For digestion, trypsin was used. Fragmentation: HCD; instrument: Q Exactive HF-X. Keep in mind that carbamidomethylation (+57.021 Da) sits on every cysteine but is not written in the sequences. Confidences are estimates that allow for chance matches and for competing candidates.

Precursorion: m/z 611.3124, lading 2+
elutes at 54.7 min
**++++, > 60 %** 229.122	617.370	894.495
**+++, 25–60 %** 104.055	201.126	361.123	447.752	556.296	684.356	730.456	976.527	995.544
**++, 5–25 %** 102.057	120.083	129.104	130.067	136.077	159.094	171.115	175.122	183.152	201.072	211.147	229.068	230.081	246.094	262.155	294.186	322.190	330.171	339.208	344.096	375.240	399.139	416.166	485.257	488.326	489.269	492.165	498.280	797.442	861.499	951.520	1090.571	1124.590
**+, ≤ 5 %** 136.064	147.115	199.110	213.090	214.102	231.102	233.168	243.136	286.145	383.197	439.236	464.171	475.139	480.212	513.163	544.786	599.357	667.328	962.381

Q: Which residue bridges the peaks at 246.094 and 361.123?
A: Here the gap is 115.029, a match for aspartate (D) with its residue mass of 115.027.

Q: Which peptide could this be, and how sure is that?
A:
#1 MNDMIELISR	99%

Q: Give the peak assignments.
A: {"immonium E": 102.057, "immonium M": 104.055, "y1": 175.122, "b2-NH3": 229.068, "b2": 246.094, "y2": 262.155, "b3-NH3": 344.096, "b3": 361.123, "y3": 375.240, "a4": 464.171, "b4-NH3": 475.139, "y4": 488.326, "b4": 492.165, "y5-H2O": 599.357, "y5": 617.370, "y6": 730.456, "y7": 861.499, "y8": 976.527, "y9": 1090.571}

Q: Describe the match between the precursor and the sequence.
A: +17.1 ppm, based on a calculated m/z of 611.3019.

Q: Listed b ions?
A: b2, b3 and b4.

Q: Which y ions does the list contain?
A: y1, y2, y3, y4, y5, y6, y7, y8 and y9.